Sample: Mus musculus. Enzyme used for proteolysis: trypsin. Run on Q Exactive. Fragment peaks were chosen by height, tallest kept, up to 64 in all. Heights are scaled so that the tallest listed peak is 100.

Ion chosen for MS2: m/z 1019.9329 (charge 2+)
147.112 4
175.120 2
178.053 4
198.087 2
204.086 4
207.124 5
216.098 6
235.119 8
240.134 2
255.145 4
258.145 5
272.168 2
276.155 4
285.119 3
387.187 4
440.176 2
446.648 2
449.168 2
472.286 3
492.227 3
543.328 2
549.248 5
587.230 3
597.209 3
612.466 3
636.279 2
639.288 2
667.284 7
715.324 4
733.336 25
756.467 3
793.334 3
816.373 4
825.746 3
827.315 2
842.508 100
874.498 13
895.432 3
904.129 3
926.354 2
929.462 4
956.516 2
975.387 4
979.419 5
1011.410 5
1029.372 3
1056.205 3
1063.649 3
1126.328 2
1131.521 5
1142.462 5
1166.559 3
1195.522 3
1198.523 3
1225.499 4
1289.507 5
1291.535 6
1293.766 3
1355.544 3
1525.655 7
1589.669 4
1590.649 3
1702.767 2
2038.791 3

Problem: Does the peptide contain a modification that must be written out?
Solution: Yes. Present: carbamidomethylation on C7 and oxidation on M11.

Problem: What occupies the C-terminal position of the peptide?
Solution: K (lysine).

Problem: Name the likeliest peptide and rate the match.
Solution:
1) QSSFPHC[Carbamidomethyl]SDLM[Oxidation]PSGSEEK | confident, 99%

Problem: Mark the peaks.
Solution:
  733.336 y7
  667.284 b6-NH3
  1525.655 y14-CH4SO
  216.098 b2
  1011.410 precursor-NH3 2+
  1289.507 b11-NH3
  1142.462 b10-NH3
  1131.521 y11-CH4SO
  258.145 y2-H2O
  549.248 y5
  929.462 y9-CH4SO
  715.324 y7-H2O
  276.155 y2
  1589.669 y14
  387.187 y3-H2O
  816.373 y8-CH4SO
  147.112 y1
  1355.544 y12
  587.230 int PSGSEE
  1029.372 b9-NH3
  597.209 int PHC[Carbamidomethyl]SD
  285.119 b3-H2O
  1195.522 y11
  492.227 y4
  827.315 b7-NH3
  636.279 y6
  198.087 b2-H2O

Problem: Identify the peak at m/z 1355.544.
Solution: The ion y12 accounts for m/z 1355.544: the last 12 residues (CSDLMPSGSEEK), charge 1+.

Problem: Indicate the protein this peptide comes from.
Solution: Potassium voltage-gated channel subfamily A member 4 (Kcna4, Q61423), residues 99 to 116.

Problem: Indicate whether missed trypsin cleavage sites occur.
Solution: No missed cleavages.